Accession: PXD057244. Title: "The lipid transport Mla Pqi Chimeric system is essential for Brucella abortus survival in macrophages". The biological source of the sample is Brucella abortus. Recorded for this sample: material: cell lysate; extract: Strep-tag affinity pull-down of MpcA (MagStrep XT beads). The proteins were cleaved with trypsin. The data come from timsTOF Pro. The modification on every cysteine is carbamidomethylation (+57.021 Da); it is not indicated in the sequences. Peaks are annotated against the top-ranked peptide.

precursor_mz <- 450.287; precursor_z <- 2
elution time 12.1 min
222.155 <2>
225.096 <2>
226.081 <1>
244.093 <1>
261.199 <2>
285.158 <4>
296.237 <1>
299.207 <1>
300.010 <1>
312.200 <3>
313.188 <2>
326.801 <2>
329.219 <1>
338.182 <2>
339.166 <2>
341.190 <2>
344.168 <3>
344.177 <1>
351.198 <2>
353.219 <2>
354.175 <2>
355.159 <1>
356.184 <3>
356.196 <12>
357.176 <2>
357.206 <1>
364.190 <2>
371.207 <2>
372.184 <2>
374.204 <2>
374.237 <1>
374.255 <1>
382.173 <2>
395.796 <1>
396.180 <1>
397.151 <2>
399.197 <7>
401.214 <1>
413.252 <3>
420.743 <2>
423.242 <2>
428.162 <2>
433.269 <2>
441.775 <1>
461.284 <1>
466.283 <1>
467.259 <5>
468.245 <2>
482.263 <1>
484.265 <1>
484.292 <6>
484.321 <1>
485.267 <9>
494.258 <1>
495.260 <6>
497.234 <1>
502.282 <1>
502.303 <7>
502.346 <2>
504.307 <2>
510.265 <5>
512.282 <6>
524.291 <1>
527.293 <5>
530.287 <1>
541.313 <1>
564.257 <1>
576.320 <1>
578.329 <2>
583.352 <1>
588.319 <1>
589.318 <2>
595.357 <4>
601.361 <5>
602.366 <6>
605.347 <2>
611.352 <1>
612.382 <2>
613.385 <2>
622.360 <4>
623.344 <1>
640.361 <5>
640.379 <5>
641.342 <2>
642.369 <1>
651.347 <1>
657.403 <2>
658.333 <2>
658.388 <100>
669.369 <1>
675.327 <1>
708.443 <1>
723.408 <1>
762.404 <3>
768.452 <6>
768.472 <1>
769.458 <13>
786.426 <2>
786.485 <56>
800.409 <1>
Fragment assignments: {"GVQ internal": 285.158, "b3": 299.207, "y3-NH3": 357.206, "y3": 374.237, "GVQN internal": 399.197, "KGVQ internal": 413.252, "parent-NH3++": 441.775, "y4-NH3": 485.267, "y4": 502.303, "y5": 601.361, "a6": 612.382, "b6-H2O": 622.360, "b6-NH3": 623.344, "b6": 640.379, "y6": 658.388, "y7-NH3": 769.458, "y7": 786.485}
First choice: IKGVQNLK
Posterior probability: 99%
Lower-ranked matches: n/a
Modifications: none; Chemical formula: C40H74N12O11; Explained intensity: 54%; Bond coverage: 6 of 7; Measured neutral mass: 898.559 Da; Order taken from the database: L7-K8